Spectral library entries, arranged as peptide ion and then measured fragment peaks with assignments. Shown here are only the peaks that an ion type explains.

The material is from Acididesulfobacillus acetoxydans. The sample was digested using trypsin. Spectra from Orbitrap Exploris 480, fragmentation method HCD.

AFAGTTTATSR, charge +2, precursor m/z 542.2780
[
> <120.081, 47> "imm. F"
> <175.120, 9> "y1"
> <191.119, 86> "a2"
> <219.114, 58> "b2"
> <290.152, 7> "b3"
> <363.200, 5> "y3"
> <388.703, 6> "y8-H2O^2"
> <424.219, 4> "y9-H2O^2"
> <434.239, 6> "y4"
> <497.752, 5> "y10-H2O^2"
> <535.286, 16> "y5"
> <636.337, 34> "y6"
> <776.396, 10> "y8-H2O"
> <794.406, 67> "y8"
> <847.430, 14> "y9-H2O"
> <865.443, 100> "y9"
]
Est. probability: 0.99

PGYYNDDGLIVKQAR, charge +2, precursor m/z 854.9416
[
> <127.087, 7> "a2"
> <136.076, 51> "imm. Y"
> <155.082, 68> "b2"
> <175.120, 25> "y1"
> <246.157, 21> "y2"
> <278.115, 4> "YN internal"
> <290.151, 11> "a3"
> <318.146, 97> "b3"
> <374.216, 39> "y3"
> <453.216, 43> "a4"
> <481.210, 24> "b4"
> <502.312, 66> "y4"
> <578.228, 16> "b5-NH3"
> <595.253, 18> "b5"
> <601.381, 70> "y5"
> <614.840, 12> "y11^2"
> <693.257, 10> "b6-NH3"
> <696.370, 31> "y12^2"
> <710.279, 41> "b6"
> <714.467, 54> "y6"
> <769.387, 5> "y13-NH3^2"
> <777.903, 24> "y13^2"
> <778.404, 34> "y13^2+i"
> <806.415, 32> "y14^2"
> <806.914, 40> "y14^2+i"
> <808.275, 8> "b7-NH3"
> <825.307, 41> "b7"
> <827.547, 14> "y7"
> <845.939, 21> "p-H2O^2"
> <846.432, 73> "p-NH3^2"
> <865.301, 7> "b8-NH3"
> <867.552, 5> "y8-NH3"
> <884.573, 100> "y8"
> <967.425, 10> "a9"
> <977.409, 5> "b9-H2O"
> <982.577, 6> "y9-NH3"
> <995.408, 12> "b9"
> <999.600, 79> "y9"
> <1096.611, 5> "y10-H2O"
> <1097.618, 5> "y10-H2O+i"
> <1108.501, 18> "b10"
> <1114.628, 57> "y10"
> <1210.655, 5> "y11-H2O"
> <1211.655, 12> "y11-NH3"
> <1228.671, 94> "y11"
> <1335.670, 6> "b12"
> <1374.716, 8> "y12-NH3"
> <1391.738, 53> "y12"
> <1392.736, 53> "y12+i"
> <1611.819, 10> "y14"
> <1612.820, 12> "y14+i"
]
Est. probability: 0.99

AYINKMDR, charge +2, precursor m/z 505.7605
[
> <112.088, 2> "imm. R-NH3"
> <136.076, 48> "imm. Y"
> <175.120, 25> "y1"
> <200.141, 2> "IN-CO internal"
> <207.114, 74> "a2"
> <228.135, 4> "IN internal"
> <235.109, 44> "b2"
> <243.147, 4> "NK internal"
> <249.160, 9> "YI-CO internal"
> <273.122, 1> "y2-NH3"
> <277.157, 2> "YI internal"
> <290.147, 4> "y2"
> <323.655, 2> "y5-NH3^2"
> <332.168, 13> "y5^2"
> <348.195, 3> "b3"
> <356.229, 1> "INK internal"
> <379.703, 1> "y6-H2O^2"
> <380.197, 5> "y6-NH3^2"
> <388.710, 26> "y6^2"
> <421.188, 21> "y3"
> <461.728, 3> "y7-NH3^2"
> <470.242, 26> "y7^2"
> <497.245, 8> "p-NH3^2"
> <549.284, 30> "y4"
> <645.319, 1> "y5-H2O"
> <646.301, 16> "y5-NH3"
> <663.327, 100> "y5"
> <759.384, 11> "y6-NH3"
> <776.412, 81> "y6"
> <836.405, 2> "b7"
> <922.452, 1> "y7-NH3"
> <939.478, 5> "y7"
]
Est. probability: 0.99